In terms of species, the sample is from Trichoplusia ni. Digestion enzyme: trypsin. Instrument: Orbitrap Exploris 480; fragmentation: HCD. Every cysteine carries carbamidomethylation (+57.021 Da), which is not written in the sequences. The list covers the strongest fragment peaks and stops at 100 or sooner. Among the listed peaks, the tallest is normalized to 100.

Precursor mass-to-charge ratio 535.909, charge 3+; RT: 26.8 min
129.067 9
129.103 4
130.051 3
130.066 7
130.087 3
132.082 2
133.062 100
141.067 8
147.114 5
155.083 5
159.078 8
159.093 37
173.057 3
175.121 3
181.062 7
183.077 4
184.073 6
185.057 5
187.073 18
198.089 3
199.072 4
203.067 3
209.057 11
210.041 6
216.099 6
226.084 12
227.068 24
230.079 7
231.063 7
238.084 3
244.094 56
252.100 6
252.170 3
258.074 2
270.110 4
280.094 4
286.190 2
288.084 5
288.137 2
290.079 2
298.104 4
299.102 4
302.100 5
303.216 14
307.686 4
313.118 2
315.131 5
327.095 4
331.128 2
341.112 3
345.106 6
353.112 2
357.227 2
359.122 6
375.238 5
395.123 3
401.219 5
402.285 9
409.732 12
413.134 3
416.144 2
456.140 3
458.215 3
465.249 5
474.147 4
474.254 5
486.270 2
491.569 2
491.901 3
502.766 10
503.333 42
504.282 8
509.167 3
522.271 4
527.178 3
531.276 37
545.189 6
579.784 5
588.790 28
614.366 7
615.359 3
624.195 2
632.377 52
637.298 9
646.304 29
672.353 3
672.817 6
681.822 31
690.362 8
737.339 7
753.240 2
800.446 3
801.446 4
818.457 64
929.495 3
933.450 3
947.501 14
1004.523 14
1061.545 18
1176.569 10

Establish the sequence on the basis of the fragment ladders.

With a charge of 3+, the precursor at m/z 535.909 amounts to 1604.705 Da as a neutral molecule.

y-ion ladder, read starting at the C-terminus, from H2O plus a proton (19.018):
y1 147.114: +128.096 = K
y2 303.216: +156.102 = R
y3 402.285: +99.069 = V
y4 503.333: +101.048 = T
y5 632.377: +129.044 = E
y6 818.457: +186.080 = W
y7 947.501: +129.044 = E
y8 1004.523: +57.022 = G
y9 1061.545: +57.022 = G
y10 1176.569: +115.024 = D
Step from the last y ion to MH+: 429.14 = residues left unassigned

With a proton (1.007) as the starting point, the b ladder from the N-terminus reads:
b2 244.094: +243.087 = a gap, perhaps D + Q, or E + N, or G + W
b3 315.131: +71.037 = A
b5 545.189: +230.058 = perhaps D + D

Across the two ladders, b 315.131 to the complement of y 1176.569: 115.02 = D

Reading, N- to C-terminus: <gap 243.087>ADDGGEWETVRK (unresolved stretches are given as masses).

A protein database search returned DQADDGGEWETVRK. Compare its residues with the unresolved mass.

DQ weighs 243.086, for the gap of 243.087.
The whole peptide comes to 1604.707 Da, against 1604.705 measured.

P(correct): 99%
Peak labels: [(129.103, "y_1-H2O+"), (130.087, "y_1-NH3+"), (147.114, "y_1+"), (159.078, "int. AD-CO"), (159.093, "imm. W"), (173.057, "int. DG"), (187.073, "int. AD"), (203.067, "int. DD-CO"), (216.099, "a_2+"), (226.084, "b_2-H2O+"), (227.068, "b_2-NH3+"), (230.079, "int. DGG"), (231.063, "int. DD"), (244.094, "b_2+"), (252.170, "y_4++"), (286.190, "y_2-NH3+"), (288.084, "int. DDG"), (298.104, "b_3-NH3+"), (302.100, "int. ADD"), (303.216, "y_2+"), (307.686, "y_5-H2O++"), (315.131, "b_3+"), (345.106, "int. DDGG"), (357.227, "int. TVR"), (359.122, "int. ADDG"), (401.219, "y_6-NH3++"), (402.285, "y_3+"), (409.732, "y_6++"), (413.134, "b_4-NH3+"), (465.249, "y_7-H2O++"), (474.254, "y_7++"), (486.270, "int. ETVR"), (502.766, "y_8++"), (503.333, "y_4+"), (522.271, "y_9-H2O++"), (527.178, "b_5-H2O+"), (531.276, "y_9++"), (545.189, "b_5+"), (579.784, "y_10-H2O++"), (588.790, "y_10++"), (614.366, "y_5-H2O+"), (632.377, "y_5+"), (637.298, "y_11-H2O++"), (646.304, "y_11++"), (672.817, "y_12-H2O++"), (681.822, "y_12++"), (737.339, "y_13-NH3++"), (800.446, "y_6-H2O+"), (818.457, "y_6+"), (929.495, "y_7-H2O+"), (947.501, "y_7+"), (1004.523, "y_8+"), (1061.545, "y_9+"), (1176.569, "y_10+")]